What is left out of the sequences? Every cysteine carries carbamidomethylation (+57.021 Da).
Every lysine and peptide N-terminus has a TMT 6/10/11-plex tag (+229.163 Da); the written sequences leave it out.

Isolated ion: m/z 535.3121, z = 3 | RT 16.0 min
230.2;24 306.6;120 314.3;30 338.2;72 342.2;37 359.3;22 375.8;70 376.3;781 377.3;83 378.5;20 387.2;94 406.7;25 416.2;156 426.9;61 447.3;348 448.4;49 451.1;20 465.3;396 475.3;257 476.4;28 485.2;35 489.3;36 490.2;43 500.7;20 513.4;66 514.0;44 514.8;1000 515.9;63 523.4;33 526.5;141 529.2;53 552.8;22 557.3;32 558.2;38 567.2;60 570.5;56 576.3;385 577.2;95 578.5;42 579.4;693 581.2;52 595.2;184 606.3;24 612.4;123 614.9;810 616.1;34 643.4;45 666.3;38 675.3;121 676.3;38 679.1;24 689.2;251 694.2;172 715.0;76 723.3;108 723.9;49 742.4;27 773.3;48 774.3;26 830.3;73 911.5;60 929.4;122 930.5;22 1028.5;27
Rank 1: QNAGTEVVEAK
Reliability: 99%
Formula: C63[13C]8H120N16[15N]2O23 | From protein: Malate dehydrogenase (mdh, P61891) | Precursor neutral mass: 1602.914 Da | Order not shown by the fragments: Q1-E6
Assignments:
y1 376.3
y1 iso1 377.3
b6²⁺ 416.2
y2 447.3
y2 iso1 448.4
b7²⁺ 465.3
b8²⁺ 514.8
y3 576.3
y3 iso1 577.2
b9²⁺ 579.4
b10²⁺ 614.9
y4 675.3
y4 iso1 676.3
b6 830.3
b7 929.4
b7 iso1 930.5
b8 1028.5

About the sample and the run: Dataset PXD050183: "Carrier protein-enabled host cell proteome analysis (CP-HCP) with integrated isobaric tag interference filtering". The sample was obtained from Escherichia coli. Sample details: strain: DH5-alpha; material: cell lysate digest; medium: LB broth. The digest was prepared with trypsin. The fragmentation method was CID, and the measurements were made on Orbitrap Fusion. Fragments were measured at unit resolution, so match them within 0.5 m/z.